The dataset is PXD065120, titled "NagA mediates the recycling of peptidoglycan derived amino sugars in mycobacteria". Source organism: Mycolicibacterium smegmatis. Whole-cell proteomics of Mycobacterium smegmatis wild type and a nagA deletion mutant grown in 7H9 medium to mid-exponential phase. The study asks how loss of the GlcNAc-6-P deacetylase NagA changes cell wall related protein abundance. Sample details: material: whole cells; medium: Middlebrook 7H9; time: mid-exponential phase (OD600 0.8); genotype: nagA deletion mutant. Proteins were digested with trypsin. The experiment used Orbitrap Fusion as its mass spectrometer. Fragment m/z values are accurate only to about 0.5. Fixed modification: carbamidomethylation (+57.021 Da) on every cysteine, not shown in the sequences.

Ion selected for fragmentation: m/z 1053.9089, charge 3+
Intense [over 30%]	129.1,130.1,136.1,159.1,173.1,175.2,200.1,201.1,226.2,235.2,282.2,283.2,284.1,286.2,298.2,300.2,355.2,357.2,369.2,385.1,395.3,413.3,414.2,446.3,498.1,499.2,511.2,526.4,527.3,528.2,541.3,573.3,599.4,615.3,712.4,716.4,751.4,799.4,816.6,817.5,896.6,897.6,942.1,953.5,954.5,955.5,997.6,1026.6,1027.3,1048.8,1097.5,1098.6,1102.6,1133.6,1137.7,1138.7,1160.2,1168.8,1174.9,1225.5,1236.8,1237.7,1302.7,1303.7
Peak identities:
  175.2 y1 +R
  573.3 y5
  816.6 y7 +EN
  953.5 y8 +H
  1137.7 y10 +AL
  1236.8 y11 +V
  300.2 b3 +GNK
  413.3 b4 +I
  528.2 b5 +D
  599.4 b6 +A
  712.4 b7 +L
  896.6 b9 +LA
  817.5 y7 isotope
Peptide: GNKIDALLATLGGQTALNTAVALHENGVLER
Reliability: very likely, 90%
Runners-up: nothing close
Formula: C136H231N41O45; Theoretical neutral mass: 3158.7048 Da; Precursor mass error: +0.0 ppm; Intensity explained: 24%; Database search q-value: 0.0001; Neutral mass: 3158.705 Da; Order not shown by the fragments: G1-K3, L8-A9, T10-A20, A22-L23, E25-N26, G27-E30